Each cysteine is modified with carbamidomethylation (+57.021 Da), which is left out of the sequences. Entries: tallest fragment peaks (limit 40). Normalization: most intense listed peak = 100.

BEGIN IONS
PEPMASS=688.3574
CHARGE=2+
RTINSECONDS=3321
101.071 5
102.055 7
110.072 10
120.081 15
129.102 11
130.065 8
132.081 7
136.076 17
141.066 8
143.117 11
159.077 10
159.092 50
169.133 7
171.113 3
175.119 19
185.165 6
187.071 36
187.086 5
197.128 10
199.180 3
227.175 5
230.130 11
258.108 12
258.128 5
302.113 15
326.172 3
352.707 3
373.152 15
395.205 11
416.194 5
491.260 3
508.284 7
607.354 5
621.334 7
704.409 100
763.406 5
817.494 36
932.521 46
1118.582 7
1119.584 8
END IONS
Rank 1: no confident match
Precursor neutral mass: 1374.700 Da

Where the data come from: The digest was prepared with trypsin. Acquisition: HCD on Q Exactive HF.